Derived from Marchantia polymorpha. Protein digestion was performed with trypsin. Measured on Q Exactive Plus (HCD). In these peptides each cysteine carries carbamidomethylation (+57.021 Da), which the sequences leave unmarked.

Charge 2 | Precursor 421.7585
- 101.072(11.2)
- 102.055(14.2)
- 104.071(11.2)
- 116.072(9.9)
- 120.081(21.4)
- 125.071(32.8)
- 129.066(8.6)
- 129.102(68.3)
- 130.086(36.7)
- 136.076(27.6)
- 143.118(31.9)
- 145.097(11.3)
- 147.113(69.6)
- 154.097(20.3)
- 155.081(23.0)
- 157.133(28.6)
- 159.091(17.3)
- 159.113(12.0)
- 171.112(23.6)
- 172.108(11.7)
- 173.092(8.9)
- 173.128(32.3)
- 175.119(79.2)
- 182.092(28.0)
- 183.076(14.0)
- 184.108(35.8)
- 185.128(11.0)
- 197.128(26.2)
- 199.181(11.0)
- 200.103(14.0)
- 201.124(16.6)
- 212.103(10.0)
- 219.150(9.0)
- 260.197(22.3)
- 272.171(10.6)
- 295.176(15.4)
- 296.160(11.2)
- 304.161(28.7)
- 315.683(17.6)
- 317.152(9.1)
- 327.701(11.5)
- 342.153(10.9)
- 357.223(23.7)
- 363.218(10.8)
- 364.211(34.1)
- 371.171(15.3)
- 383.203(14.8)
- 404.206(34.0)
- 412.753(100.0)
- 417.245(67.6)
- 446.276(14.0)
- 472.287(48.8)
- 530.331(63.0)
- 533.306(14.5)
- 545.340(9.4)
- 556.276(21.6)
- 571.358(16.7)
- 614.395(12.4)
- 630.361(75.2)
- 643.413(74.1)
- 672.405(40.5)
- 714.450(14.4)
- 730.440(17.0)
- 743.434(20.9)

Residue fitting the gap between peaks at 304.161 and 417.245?
Gap: 113.084 | Match: leucine or isoleucine (L/I) | Residue mass: 113.084

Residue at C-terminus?
R, arginine.

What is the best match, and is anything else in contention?
1. QALLLER, 99%

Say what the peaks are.
mz,ion
175.119,y1+
304.161,y2+
417.245,y3+
530.331,y4+
643.413,y5+
714.450,y6+
200.103,b2+
182.092,b2-H2O+
183.076,b2-NH3+
295.176,b3-H2O+
296.160,b3-NH3+
101.072,a1+
172.108,a2+
412.753,precursor-H2O++
102.055,imm. E

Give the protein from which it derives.
DnaJ homologue subfamily C GRV2/DNAJC13 N-terminal domain-containing protein (AXG93_857s1430, A0A176WCD4), residues 1256 to 1262 (other genes whose proteins hold it: 3).

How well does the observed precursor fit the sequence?
By calculation the m/z is 421.7584, which means an error of +0.3 ppm.

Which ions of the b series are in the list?
b2.